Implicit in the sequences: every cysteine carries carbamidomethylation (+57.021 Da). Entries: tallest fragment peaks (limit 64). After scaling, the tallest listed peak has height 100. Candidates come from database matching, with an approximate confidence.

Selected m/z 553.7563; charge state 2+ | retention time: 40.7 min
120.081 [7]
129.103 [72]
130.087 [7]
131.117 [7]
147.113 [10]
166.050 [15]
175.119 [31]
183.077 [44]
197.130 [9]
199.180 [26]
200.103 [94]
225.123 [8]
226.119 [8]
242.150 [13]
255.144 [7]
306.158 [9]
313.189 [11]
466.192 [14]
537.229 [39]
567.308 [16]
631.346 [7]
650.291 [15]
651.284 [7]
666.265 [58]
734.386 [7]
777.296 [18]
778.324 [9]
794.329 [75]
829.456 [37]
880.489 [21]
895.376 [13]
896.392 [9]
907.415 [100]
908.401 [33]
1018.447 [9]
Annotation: {"175.119": "y1", "183.077": "b2-NH3", "200.103": "b2", "242.150": "int(QL)", "306.158": "y2", "313.189": "b3", "466.192": "y3", "537.229": "y4", "666.265": "y5", "777.296": "y6-NH3", "794.329": "y6", "907.415": "y7", "1018.447": "y8-NH3"}
Proposed peptide: AQLQEACMR, probability 99%
Calculated monoisotopic mass: 1105.5008 Da
Error: -2.5 ppm
Cleavages seen: 7 of 8
Source protein: Tripartite motif-containing protein 72 (Trim72, A0JPQ4)
Location: 138-146
Species: Rattus norvegicus

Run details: The origin of the sample is Rattus norvegicus. The study asks how sympathetic neurons affect cardiomyocyte network dynamics and conduction, using neonatal rat cardiomyocyte monocultures and sympathetic stellate neuron–cardiomyocyte co-cultures. Label-free proteomics compared co-cultures with myocyte monocultures. Only the co-culture runs are in this set. The sample: material: neonatal cardiomyocyte and sympathetic neuron co-culture cells; treatment: co-culture with sympathetic stellate neurons. The enzyme used for digestion was trypsin. Instrument used: Q Exactive.